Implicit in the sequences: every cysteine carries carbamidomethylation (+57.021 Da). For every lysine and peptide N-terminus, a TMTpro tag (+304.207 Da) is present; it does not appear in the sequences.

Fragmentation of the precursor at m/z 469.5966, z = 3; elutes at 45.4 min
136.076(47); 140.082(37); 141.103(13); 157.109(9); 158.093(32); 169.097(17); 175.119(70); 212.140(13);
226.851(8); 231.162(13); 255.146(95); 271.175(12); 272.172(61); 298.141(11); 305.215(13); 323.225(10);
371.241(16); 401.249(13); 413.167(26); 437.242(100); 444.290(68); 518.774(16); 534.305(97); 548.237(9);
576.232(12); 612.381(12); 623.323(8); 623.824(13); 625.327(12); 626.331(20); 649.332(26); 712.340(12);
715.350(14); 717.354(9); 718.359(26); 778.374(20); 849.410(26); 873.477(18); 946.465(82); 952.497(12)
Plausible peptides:
1. RPAEDYVPR, probability 99%
Modifications: only the fixed ones; Calculated mass: 1405.7639 Da; Backbone bonds with an ion: 8 of 8; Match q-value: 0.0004; Neutral mass: 1405.768 Da
Fragment matches: imm. Y at 136.076, internal PA-CO at 141.103, y1-H2O at 157.109, y1-NH3 at 158.093, internal PA at 169.097, y1 at 175.119, b1^2+ at 231.162, y2-NH3 at 255.146, b2-NH3^2+ at 271.175, y2 at 272.172, internal PAE at 298.141, cleaved tag at 305.215, y3 at 371.241, internal PAED at 413.167, b5^2+ at 437.242, b6^2+ at 518.774, y4 at 534.305, internal PAEDY at 576.232, b3-NH3 at 612.381, y5 at 649.332, y6 at 778.374, y7 at 849.410, b5 at 873.477, y8 at 946.465

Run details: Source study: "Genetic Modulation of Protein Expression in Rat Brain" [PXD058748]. The sample was prepared from Rattus norvegicus. Cleavage enzyme: trypsin. Instrument and fragmentation method: Orbitrap Fusion, HCD.